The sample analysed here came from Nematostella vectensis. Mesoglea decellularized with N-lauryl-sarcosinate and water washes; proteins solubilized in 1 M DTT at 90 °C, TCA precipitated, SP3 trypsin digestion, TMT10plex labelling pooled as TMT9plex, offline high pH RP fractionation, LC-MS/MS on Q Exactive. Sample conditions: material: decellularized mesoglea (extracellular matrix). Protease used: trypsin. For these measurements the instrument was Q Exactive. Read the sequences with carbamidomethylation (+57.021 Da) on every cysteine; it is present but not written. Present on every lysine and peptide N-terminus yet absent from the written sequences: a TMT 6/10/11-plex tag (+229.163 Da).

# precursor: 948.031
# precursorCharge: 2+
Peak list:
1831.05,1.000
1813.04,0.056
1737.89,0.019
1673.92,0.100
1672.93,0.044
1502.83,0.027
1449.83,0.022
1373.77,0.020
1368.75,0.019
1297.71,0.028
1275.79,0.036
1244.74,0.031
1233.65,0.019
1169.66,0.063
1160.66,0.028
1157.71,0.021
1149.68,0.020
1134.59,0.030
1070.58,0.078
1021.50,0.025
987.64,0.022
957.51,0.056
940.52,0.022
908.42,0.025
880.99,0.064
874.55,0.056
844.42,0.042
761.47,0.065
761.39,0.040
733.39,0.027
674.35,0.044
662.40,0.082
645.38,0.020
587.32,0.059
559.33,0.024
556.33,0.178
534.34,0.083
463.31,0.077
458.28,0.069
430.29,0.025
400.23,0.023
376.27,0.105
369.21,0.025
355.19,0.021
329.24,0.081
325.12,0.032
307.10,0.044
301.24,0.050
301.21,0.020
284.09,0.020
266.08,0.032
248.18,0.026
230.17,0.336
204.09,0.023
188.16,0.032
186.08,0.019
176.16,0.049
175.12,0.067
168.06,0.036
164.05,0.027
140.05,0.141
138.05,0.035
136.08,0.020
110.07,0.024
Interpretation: VEESSM[Oxidation]LLVQASK
Certainty: confident
Other contenders: none
Calculated mass: 1894.0487 Da; Backbone bonds with an ion: 12 of 12; From protein: Vinculin (NEMVEDRAFT_v1g245872, A7SKI3); Location: 80-92; Measured neutral mass: 1894.047 Da; Order taken from the database: none
What each peak is:
230.17	tag ion
376.27	y1
534.34	y3
662.40	y4
329.24	b1
1070.58	b8-CH4SO
463.31	y2
458.28	b2
761.47	y5
1169.66	b9-CH4SO
587.32	b3
957.51	b7-CH4SO
874.55	y6
301.24	a1
674.35	b4
844.42	b6-CH4SO
761.39	b5
1244.74	y10-CH4SO
1134.59	b8
1297.71	b10-CH4SO
733.39	a5
1502.83	y12-CH4SO
908.42	b6
1021.50	b7
430.29	a2
559.33	a3
987.64	y7
1157.71	y9-CH4SO
1373.77	y11-CH4SO
645.38	y4-NH3
1233.65	b9
1368.75	b11-CH4SO